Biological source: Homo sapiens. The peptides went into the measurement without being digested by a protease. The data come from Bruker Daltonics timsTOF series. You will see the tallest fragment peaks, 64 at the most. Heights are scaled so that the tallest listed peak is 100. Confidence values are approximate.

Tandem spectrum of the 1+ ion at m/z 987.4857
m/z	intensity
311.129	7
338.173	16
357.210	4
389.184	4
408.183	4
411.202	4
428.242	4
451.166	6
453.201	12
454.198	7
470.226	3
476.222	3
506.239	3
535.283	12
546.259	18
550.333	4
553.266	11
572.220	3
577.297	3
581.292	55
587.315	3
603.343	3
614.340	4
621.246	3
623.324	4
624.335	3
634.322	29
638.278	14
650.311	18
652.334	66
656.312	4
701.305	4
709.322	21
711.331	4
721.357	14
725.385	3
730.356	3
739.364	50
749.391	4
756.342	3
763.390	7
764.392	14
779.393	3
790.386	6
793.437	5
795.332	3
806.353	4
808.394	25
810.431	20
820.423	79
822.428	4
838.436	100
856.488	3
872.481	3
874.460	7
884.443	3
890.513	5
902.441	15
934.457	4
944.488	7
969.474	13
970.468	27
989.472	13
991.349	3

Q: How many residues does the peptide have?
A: It contains 9 residues.

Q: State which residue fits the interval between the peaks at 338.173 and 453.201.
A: Spacing 115.028 -> aspartate (D), residue mass 115.027.

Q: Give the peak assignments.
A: y5 at 535.28, y6 +D at 650.31, y7 +L at 763.39, b3 +SHL at 338.17, b4 +D at 453.20, b5 +K at 581.29, b6 +A at 652.33, b7 +S at 739.36, b8 +V at 838.44, y4-H2O at 389.18, b6-H2O at 634.32, b7-H2O at 721.36, b8-H2O at 820.42, a6 at 624.34, a8 at 810.43, parent-H2O at 969.47, parent-NH3 at 970.47, int LDK at 357.21, int LDKA at 428.24, b4 M+1 at 454.20

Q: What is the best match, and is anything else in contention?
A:
#1 SHLDKASVM (confident, 99%)